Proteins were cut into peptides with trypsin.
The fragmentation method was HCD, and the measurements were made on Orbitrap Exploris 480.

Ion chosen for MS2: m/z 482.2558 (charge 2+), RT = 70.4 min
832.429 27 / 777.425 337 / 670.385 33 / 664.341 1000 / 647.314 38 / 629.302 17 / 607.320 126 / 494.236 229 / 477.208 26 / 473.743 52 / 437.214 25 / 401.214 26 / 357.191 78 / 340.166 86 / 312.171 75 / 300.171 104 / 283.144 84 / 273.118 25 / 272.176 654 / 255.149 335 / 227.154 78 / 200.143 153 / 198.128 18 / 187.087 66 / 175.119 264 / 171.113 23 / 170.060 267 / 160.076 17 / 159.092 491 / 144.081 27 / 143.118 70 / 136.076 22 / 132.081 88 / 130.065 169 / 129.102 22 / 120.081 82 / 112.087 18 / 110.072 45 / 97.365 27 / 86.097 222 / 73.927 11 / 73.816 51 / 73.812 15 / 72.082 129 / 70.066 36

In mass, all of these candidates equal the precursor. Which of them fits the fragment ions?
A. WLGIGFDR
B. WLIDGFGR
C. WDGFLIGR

Choice A (WLGIGFDR).

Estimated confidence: 99%
Peak assignments:
ion	m/z
imm. L/I	86.097
imm. R-NH3	112.087
imm. F	120.081
LG-CO internal	143.118
imm. W	159.092
LG internal	171.113
y1	175.119
a2	272.176
y2-NH3	273.118
b2	300.171
b3	357.191
y3	437.214
precursor-NH3^2	473.743
y4-NH3	477.208
y4	494.236
y5	607.320
y6-NH3	647.314
y6	664.341
y7	777.425